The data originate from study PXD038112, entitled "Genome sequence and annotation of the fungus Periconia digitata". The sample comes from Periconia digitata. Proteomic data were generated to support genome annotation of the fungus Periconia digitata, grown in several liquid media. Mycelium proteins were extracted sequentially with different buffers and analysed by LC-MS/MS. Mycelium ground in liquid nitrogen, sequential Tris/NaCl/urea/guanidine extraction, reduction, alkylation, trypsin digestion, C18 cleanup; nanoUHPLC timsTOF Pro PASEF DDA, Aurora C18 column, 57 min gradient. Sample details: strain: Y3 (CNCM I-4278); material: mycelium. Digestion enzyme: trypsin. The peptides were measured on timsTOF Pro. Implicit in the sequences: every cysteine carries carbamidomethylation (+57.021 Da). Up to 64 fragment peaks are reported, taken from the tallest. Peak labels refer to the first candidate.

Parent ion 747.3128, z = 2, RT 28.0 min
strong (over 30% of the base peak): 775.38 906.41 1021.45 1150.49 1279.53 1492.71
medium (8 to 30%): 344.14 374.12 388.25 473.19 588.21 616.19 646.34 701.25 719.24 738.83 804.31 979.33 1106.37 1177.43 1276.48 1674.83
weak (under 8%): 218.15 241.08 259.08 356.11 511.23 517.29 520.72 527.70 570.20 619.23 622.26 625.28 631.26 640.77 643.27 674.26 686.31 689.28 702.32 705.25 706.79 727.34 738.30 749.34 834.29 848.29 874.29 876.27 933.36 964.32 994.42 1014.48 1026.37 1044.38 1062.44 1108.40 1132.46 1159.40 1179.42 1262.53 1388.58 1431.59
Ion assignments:
218.15,y2 +KA
388.25,y4 +AV
517.29,y5 +E
646.34,y6 +E
775.38,y7 +E
906.41,y8 +M
1021.45,y9 +D
511.23,y9^2
1150.49,y10 +E
1279.53,y11 +E
344.14,b3 +DVE
473.19,b4 +E
588.21,b5 +D
719.24,b6 +M
848.29,b7 +E
1106.37,b9 +EE
1177.43,b10 +A
1276.48,b11 +V
1132.46,y10-H2O
631.26,y11-H2O^2
570.20,b5-H2O
701.25,b6-H2O
1159.40,b10-H2O
738.30,prec-H2O^2
356.11,int(EED-H2O)
374.12,int(EED)
Proposed sequence: DVEEDMEEEAVKA (confidence 0.99)
Modified residues: none | Elemental formula: C60H96N14O28S | Calculated mass: 1492.6239 Da | Error: -8.6 ppm | Explained intensity: 63% | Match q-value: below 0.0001 | Source protein: Uncharacterized protein (PDIGIT_LOCUS1838, A0A9W4U3Y3) | Stretches of unproven order: D1-V2, K12-A13